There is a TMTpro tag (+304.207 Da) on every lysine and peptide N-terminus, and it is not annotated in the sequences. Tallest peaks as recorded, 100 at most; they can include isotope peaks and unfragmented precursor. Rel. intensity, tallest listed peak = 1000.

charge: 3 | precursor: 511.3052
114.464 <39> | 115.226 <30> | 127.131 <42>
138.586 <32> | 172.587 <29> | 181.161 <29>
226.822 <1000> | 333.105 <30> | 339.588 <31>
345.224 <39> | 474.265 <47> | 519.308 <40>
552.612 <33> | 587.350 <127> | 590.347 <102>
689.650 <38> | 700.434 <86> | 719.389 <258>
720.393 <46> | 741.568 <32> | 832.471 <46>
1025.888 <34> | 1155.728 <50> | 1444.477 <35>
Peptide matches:
* DVAEILLEGLR | very high
Modifications: only the fixed ones; Elemental formula: C62[13C]7H119N15[15N]2O21; Backbone bonds with an ion: 7 of 10; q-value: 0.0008; Precursor neutral mass: 1530.894 Da
Annotated peaks: 719.389 b4, 587.350 y5, 590.347 b3, 700.434 y6, 474.265 y4, 832.471 b5, 720.393 b4 isotope, 127.131 tag reporter, 519.308 b2, 345.224 y3

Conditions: Digestion of the proteins employed trypsin. Acquisition instrument: Orbitrap Fusion Lumos.